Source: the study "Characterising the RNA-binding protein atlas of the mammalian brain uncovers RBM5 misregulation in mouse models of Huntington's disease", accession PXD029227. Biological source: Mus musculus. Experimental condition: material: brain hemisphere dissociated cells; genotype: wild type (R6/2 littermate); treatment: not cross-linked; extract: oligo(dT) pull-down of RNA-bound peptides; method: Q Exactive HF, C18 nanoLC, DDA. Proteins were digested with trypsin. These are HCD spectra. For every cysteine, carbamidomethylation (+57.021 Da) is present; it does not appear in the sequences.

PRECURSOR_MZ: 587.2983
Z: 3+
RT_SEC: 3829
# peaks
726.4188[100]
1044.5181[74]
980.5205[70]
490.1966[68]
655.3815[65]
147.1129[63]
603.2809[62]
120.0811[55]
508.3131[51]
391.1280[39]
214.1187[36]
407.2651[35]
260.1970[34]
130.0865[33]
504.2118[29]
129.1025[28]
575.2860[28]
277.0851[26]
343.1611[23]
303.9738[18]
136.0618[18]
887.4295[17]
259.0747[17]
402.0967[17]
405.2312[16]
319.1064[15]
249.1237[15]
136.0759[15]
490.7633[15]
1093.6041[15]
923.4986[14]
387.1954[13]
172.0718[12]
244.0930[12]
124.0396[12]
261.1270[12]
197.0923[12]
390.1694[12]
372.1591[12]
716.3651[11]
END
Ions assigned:
- 147.1129: y1
- 260.1970: y2
- 407.2651: y3
- 508.3131: y4
- 655.3815: y5
- 726.4188: y6
- 1044.5181: y10
- 214.1187: b2
- 343.1611: b3
- 490.1966: b4
- 603.2809: b5
- 716.3651: b6
- 887.4295: b9
- 129.1025: y1-H2O
- 130.0865: y1-NH3
- 923.4986: y9-CH4SO
- 980.5205: y10-CH4SO
- 1093.6041: y11-CH4SO
- 197.0923: b2-NH3
- 575.2860: a5
- 172.0718: int. GGG
- 244.0930: int. NE
- 249.1237: int. FT
- 259.0747: int. EM[Oxidation]-H2O
- 261.1270: int. M[Oxidation]I
- 277.0851: int. EM[Oxidation]
- 319.1064: int. GGGM[Oxidation]
- 372.1591: int. EM[Oxidation]I-H2O
- 390.1694: int. EM[Oxidation]I
- 391.1280: int. NEM[Oxidation]
- 504.2118: int. NEM[Oxidation]I
- 120.0811: immonium F
Match: VNEM[Oxidation]IIGGGM[Oxidation]AFTFLK
Match confidence: 99%
Elemental formula: C79H126N18O23S2
Calculated monoisotopic mass: 1758.8685 Da
Share of listed intensity explained: 90%
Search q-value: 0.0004
Protein's organism: Mus musculus
Residues the ladder does not order: V1-N2